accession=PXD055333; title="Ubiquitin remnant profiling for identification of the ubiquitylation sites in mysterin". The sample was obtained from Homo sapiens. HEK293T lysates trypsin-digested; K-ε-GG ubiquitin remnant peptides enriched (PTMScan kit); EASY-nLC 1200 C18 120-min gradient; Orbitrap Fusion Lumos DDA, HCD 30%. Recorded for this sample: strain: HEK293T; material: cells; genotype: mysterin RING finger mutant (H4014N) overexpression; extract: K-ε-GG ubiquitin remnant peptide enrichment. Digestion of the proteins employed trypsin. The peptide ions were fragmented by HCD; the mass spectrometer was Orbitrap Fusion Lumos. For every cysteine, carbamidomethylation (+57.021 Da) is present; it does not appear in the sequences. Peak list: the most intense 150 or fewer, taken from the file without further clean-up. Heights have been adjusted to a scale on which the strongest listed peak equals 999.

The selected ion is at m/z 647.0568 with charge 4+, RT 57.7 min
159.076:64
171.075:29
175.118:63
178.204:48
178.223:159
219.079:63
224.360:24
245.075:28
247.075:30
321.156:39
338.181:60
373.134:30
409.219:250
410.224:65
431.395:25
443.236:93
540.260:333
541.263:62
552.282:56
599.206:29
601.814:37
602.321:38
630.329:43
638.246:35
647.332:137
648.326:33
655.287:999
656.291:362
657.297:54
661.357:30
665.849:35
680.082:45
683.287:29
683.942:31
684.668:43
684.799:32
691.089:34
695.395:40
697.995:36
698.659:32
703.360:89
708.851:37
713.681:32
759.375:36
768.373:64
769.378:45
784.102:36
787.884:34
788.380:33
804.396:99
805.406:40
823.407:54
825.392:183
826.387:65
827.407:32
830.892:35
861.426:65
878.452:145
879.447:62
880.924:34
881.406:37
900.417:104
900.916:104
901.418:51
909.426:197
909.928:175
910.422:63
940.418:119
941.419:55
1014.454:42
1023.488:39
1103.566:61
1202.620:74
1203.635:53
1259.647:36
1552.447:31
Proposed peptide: GTGARPYTGK[GG]VGAEDADGIDMAYR [near certain]
PTMs: a diglycine remnant of ubiquitin on K10
Chemical formula: C108H169N33O39S
Explained intensity: 77%
Organism: Homo sapiens
Residues the ladder does not order: G1-T2, G3-R5, P6-Y7, E14-D15
Peak annotations:
m/z 159.076: b2
m/z 175.118: y1
m/z 219.079: internal DM-CO
m/z 245.075: internal ED
m/z 247.075: internal DM
m/z 321.156: y2-NH3
m/z 338.181: y2
m/z 373.134: internal GAED
m/z 409.219: y3
m/z 410.224: y3+i
m/z 443.236: b5
m/z 540.260: y4
m/z 541.263: y4+i
m/z 552.282: b10(2+)
m/z 601.814: b11(2+)
m/z 602.321: b11(2+)+i
m/z 630.329: b12(2+)
m/z 655.287: y5
m/z 656.291: y5+i
m/z 657.297: y5+2i
m/z 665.849: b13(2+)
m/z 683.287: y13-H2O(2+)
m/z 703.360: b7
m/z 768.373: y6
m/z 769.378: y6+i
m/z 787.884: b15(2+)
m/z 788.380: b15(2+)+i
m/z 804.396: b8
m/z 805.406: b8+i
m/z 823.407: b16(2+)
m/z 825.392: y7
m/z 861.426: b9
m/z 880.924: b17(2+)
m/z 900.417: b18-H2O(2+)
m/z 900.916: b18-H2O(2+)+i
m/z 901.418: b18-H2O(2+)+2i
m/z 909.426: b18(2+)
m/z 909.928: b18(2+)+i
m/z 910.422: b18(2+)+2i
m/z 940.418: y8
m/z 941.419: y8+i
m/z 1014.454: y18-H2O(2+)
m/z 1023.488: b20(2+)
m/z 1103.566: b10
m/z 1202.620: b11
m/z 1259.647: b12